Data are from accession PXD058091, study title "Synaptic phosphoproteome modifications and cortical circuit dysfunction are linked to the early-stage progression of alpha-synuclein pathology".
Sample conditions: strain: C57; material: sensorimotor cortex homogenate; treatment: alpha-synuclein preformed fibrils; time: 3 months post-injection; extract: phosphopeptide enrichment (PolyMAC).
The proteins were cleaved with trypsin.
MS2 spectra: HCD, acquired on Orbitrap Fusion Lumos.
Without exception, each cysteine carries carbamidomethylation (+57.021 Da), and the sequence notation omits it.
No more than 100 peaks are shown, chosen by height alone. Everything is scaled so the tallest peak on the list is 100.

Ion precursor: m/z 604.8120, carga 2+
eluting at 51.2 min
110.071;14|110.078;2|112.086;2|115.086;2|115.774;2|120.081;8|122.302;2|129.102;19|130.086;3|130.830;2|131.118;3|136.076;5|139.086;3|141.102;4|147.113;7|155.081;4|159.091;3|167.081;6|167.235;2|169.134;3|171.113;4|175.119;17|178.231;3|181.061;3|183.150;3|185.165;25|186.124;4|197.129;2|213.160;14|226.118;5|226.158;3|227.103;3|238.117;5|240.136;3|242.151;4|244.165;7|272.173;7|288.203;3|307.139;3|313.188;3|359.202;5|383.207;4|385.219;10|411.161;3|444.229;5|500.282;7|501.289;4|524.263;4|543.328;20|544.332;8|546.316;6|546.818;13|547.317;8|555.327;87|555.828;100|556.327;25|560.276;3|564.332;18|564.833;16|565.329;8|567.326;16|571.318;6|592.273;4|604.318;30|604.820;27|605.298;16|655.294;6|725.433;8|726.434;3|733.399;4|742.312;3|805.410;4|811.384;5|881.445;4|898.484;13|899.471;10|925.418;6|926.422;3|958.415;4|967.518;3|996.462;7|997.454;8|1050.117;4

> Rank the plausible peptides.
VLANGVLMS[+79.9663]PK
ID confidence: very high
Alternatives: none

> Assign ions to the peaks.
ion	m/z
y1-H2O	129.102
y1-NH3	130.086
y1	147.113
a2	185.165
b2	213.160
y2	244.165
y3-H3PO4	313.188
y3	411.161
y4-H3PO4	444.229
precursor-H3PO4²⁺	555.828
precursor-H3PO4²⁺ iso1	556.327
y5	655.294
y7	811.384
y9-H3PO4	898.484
y8	925.418
y8 iso1	926.422
y9	996.462

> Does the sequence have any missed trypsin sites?
No missed cleavages.

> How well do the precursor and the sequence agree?
Expected m/z 604.8091; deviation +4.8 ppm.